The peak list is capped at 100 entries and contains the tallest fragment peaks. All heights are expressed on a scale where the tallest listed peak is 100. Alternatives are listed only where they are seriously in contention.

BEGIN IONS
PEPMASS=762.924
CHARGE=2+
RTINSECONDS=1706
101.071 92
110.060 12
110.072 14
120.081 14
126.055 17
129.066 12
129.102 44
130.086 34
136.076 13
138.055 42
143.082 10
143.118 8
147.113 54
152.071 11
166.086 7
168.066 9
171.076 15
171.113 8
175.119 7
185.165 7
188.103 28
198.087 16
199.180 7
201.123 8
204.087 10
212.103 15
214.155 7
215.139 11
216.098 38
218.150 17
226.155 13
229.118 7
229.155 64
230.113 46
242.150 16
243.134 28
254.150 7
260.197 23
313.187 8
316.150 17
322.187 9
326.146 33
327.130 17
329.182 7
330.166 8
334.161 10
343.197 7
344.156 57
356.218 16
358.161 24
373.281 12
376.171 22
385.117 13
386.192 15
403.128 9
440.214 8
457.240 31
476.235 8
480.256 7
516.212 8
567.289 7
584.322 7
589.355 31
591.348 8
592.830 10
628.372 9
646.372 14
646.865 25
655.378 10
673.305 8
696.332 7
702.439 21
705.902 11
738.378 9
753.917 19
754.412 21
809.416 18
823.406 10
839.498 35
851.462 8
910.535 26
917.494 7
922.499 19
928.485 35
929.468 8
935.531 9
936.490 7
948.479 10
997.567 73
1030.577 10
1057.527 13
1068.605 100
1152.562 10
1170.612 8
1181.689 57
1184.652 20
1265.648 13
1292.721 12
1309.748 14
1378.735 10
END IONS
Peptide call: NTQLASAHISELLK
Reliability: high, 99%
Other candidates: nothing close
Bond coverage: 12 of 13
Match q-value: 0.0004
Precursor neutral mass: 1523.833 Da
Ions assigned:
* 101.071 = imm(Q)
* 110.072 = imm(H)
* 129.102 = y1-H2O
* 130.086 = y1-NH3
* 147.113 = y1
* 188.103 = a2
* 198.087 = b2-H2O
* 201.123 = int. IS
* 212.103 = int. TQ-H2O
* 214.155 = int. QL-CO
* 215.139 = int. EL-CO
* 216.098 = b2
* 230.113 = int. TQ
* 242.150 = int. QL
* 243.134 = int. EL
* 260.197 = y2
* 313.187 = int. QLA
* 322.187 = int. AHI
* 326.146 = b3-H2O
* 327.130 = b3-NH3
* 330.166 = int. ISE
* 343.197 = int. TQL
* 344.156 = b3
* 356.218 = int. ELL
* 373.281 = y3
* 440.214 = b4-NH3
* 457.240 = b4
* 589.355 = y5
* 591.348 = y11^2
* 646.372 = y12-H2O^2
* 646.865 = y12-NH3^2
* 655.378 = y12^2
* 702.439 = y6
* 705.902 = y13^2
* 753.917 = precursor-H2O^2
* 754.412 = precursor-NH3^2
* 823.406 = b8
* 839.498 = y7
* 910.535 = y8
* 936.490 = b9
* 997.567 = y9
* 1068.605 = y10
* 1152.562 = b11
* 1181.689 = y11
* 1265.648 = b12
* 1292.721 = y12-NH3
* 1309.748 = y12
* 1378.735 = b13

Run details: This one is from Legionella pneumophila. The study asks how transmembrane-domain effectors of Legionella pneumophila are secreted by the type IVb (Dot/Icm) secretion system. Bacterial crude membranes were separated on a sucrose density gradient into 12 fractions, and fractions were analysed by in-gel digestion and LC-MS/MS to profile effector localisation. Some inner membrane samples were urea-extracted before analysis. Protein digestion was performed with trypsin. Precursors were fragmented using HCD; instrument: Q Exactive.